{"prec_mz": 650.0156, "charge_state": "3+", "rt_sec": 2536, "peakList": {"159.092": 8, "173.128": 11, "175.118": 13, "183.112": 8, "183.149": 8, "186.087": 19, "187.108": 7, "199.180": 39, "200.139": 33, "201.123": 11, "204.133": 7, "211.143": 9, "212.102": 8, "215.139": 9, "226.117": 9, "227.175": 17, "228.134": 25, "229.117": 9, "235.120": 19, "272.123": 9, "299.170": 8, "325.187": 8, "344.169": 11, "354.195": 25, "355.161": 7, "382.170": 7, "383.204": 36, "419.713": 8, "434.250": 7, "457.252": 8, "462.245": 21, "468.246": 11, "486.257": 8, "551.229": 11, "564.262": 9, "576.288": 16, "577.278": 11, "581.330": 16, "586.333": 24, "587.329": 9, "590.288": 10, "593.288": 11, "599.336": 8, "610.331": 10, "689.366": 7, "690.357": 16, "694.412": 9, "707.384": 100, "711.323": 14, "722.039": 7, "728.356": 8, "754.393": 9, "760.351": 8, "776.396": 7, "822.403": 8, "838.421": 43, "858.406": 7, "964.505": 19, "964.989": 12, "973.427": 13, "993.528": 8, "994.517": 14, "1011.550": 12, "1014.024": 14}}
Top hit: LLGDVTIANGGVMPNIHNL
Estimated confidence: 90%
Competing matches: -
Modified residues: none
Calculated mass: 1947.0248 Da
Intensity explained: 57%
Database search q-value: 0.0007
Observed mass: 1947.025 Da
Order not shown by the fragments: G3-T6, I7-G10, N15-I16, H17-L19
Fragment ions: 173.128 int(VT-CO), 183.112 int(VT-H2O), 186.087 int(AN), 199.180 a2, 201.123 int(VT), 212.102 int(PN), 215.139 int(TI), 227.175 b2, 228.134 y2-H2O, 229.117 y2-NH3, 272.123 int(GDV), 299.170 int(IAN), 325.187 int(PNI), 354.195 y6++, 383.204 y3, 419.713 y7++, 462.245 int(PNIH), 576.288 int(PNIHN), 581.330 b6-H2O, 599.336 b6, 610.331 y5, 690.357 y6-NH3, 694.412 b7-H2O, 707.384 y6, 838.421 y7, 993.528 b11-H2O, 994.517 y9, 1011.550 b11

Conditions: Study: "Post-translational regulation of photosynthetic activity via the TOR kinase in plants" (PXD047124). Sample species: Nicotiana benthamiana. Recorded for this sample: material: leaf; treatment: AZD-8055 (TOR inhibitor); dose: 10 µM. Digestion was done with trypsin. Spectra were acquired by HCD fragmentation; the instrument was Q Exactive.